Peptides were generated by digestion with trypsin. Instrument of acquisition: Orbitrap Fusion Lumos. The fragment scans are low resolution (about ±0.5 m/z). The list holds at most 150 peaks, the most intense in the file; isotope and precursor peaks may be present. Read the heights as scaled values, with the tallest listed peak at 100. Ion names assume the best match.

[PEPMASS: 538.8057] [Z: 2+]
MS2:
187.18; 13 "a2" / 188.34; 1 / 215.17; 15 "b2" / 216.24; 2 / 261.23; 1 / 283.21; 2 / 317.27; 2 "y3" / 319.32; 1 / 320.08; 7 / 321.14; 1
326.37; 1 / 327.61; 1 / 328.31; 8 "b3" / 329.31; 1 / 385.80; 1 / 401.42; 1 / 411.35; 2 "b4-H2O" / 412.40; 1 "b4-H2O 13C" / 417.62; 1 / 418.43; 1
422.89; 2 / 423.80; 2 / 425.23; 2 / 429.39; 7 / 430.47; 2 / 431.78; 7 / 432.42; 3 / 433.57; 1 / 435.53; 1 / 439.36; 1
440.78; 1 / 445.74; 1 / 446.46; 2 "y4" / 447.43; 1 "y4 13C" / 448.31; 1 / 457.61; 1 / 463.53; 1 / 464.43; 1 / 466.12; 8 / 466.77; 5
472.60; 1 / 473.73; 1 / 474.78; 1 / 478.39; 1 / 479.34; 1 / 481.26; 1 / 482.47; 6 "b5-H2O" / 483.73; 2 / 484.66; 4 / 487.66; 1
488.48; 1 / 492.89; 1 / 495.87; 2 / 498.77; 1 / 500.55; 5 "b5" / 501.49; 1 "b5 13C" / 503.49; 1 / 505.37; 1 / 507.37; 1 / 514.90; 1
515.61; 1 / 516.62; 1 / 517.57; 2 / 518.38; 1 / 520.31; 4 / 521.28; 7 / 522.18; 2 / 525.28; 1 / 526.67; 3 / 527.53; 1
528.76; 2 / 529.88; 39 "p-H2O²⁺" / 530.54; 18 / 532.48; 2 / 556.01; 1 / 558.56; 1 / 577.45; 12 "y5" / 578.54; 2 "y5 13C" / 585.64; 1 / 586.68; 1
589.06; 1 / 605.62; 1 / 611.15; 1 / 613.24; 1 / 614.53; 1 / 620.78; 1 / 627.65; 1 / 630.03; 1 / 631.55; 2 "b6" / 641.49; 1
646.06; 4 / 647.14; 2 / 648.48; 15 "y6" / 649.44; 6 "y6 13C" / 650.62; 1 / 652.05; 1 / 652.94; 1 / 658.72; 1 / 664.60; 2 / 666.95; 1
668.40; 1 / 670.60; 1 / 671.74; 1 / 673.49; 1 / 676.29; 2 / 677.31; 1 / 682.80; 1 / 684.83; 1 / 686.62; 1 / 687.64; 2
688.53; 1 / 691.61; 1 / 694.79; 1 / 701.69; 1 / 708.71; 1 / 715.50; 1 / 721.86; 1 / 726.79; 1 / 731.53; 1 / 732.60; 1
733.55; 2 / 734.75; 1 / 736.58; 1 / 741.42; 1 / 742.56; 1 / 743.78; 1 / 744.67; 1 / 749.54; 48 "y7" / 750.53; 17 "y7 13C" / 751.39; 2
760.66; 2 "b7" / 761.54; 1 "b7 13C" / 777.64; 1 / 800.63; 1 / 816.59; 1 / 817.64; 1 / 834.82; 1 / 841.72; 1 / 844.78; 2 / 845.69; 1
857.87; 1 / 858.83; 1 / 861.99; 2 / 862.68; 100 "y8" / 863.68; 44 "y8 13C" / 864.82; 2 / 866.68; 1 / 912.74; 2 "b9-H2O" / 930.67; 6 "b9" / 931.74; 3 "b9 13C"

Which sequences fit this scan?
TLLTAMEGLK
Estimated probability: 99%